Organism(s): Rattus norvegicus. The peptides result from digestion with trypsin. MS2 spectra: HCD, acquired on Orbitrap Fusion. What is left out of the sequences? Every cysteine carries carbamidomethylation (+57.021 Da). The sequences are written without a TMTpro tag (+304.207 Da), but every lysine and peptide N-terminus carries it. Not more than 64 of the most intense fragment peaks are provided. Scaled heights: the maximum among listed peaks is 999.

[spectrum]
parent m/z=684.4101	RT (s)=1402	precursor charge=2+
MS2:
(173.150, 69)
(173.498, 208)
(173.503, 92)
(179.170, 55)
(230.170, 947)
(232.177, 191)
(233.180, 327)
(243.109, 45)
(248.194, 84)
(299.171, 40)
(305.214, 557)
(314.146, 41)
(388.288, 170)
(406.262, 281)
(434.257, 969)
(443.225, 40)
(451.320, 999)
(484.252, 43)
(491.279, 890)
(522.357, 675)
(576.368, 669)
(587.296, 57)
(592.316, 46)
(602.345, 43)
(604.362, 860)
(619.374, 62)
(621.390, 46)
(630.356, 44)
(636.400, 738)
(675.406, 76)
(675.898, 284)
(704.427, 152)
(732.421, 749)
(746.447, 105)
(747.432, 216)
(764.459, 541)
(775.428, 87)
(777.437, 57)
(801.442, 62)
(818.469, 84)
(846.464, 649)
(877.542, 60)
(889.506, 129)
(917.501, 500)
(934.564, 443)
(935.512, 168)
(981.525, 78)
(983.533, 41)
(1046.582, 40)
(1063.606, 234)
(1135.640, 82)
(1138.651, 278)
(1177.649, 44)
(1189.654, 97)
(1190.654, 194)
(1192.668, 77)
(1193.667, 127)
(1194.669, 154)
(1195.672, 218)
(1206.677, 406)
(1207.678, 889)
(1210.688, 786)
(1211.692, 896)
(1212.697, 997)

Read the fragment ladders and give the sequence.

The uncharged mass of the precursor at m/z 684.4101 (2+) is 1366.806 Da.

With water plus a proton (19.018) as the starting point, the y ladder from the C-terminus reads:
y1 451.320: +432.302 = K(+304.21)
y2 522.357: +71.037 = A
y3 636.400: +114.043 = N
y4 764.459: +128.059 = Q
y5 877.542: +113.083 = L/I
y6 934.564: +57.022 = G
Mass difference, last y ion to MH+: 433.25 = E with the terminal +304.21

b series, reading in from the N-terminus, initial value a proton (1.007):
b1 434.257: +433.250 = E with the terminal +304.21
b2 491.279: +57.022 = G
b3 604.362: +113.083 = L/I
b4 732.421: +128.059 = Q
b5 846.464: +114.043 = N
b6 917.501: +71.037 = A
Spacing between the final b ion and MH+ minus water: 432.30 = K(+304.21)

EGIQNAK matches; calculated mass 1366.807 Da. The mass differences alone cannot distinguish L from I.

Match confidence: very strong
Annotated peaks: 243.109 is internal QN, 299.171 is internal GIQ, 305.214 is whole tag, 314.146 is internal QNA, 406.262 is a1, 434.257 is b1, 451.320 is y1, 491.279 is b2, 522.357 is y2, 576.368 is a3, 604.362 is b3, 619.374 is y3-NH3, 636.400 is y3, 675.406 is p-H2O++, 675.898 is p-NH3++, 704.427 is a4, 732.421 is b4, 746.447 is y4-H2O, 747.432 is y4-NH3, 764.459 is y4, 818.469 is a5, 846.464 is b5, 877.542 is y5, 889.506 is a6, 917.501 is b6, 934.564 is y6